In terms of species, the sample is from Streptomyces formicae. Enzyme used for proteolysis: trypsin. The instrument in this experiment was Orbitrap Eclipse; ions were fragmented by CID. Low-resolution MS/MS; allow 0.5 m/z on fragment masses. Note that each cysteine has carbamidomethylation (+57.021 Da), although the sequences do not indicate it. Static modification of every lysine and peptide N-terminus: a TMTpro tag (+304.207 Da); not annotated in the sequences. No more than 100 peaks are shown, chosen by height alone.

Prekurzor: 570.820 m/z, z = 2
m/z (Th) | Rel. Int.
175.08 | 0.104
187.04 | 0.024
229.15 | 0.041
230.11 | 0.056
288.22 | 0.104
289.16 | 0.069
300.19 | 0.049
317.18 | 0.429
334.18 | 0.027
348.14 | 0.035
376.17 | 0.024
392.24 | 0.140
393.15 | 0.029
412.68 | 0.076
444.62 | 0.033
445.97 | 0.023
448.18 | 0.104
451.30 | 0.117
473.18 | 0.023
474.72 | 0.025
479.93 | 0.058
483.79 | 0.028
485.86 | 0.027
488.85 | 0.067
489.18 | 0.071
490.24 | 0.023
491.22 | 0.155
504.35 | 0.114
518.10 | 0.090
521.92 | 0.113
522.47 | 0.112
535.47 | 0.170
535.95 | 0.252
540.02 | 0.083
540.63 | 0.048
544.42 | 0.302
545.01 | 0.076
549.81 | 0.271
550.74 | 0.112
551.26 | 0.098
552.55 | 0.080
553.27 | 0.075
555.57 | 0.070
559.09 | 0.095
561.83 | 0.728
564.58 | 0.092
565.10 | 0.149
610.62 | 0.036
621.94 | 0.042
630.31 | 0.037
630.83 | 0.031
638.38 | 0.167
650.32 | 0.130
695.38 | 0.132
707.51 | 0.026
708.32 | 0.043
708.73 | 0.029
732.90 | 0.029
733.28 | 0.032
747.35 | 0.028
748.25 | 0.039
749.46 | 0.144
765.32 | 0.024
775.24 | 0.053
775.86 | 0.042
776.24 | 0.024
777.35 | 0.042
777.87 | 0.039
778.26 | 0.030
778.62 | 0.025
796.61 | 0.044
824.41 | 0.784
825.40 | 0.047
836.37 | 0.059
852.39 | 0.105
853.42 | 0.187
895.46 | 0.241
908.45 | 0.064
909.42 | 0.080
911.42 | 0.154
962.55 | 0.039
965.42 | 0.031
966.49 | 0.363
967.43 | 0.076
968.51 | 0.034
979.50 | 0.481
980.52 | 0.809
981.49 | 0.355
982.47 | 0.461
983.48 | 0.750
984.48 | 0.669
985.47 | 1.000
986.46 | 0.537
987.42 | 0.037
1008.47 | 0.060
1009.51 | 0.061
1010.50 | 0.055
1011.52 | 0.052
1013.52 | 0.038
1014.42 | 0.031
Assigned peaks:
824.41 → b5
561.83 → p-H2O++
317.18 → y3
966.49 → b7
895.46 → b6
638.38 → b3
491.22 → b2
749.46 → y7
392.24 → b1
695.38 → b4
650.32 → y6
175.08 → y1
967.43 → b7 M+1
300.19 → y3-NH3
825.40 → b5 M+1
229.15 → y2-NH3
393.15 → b1 M+1
Top hit: SVFGEAAR (secure, 99%)
PTMs: only the fixed ones | Elemental formula: C44[13C]7H82N12[15N]2O15 | Calculated mass: 1139.6260 Da | Explained intensity: 27% | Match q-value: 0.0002 | Source protein: MbtH protein (KY5_6269, A0A291QID6) | Residues: 37-44 | Precursor neutral mass: 1139.625 Da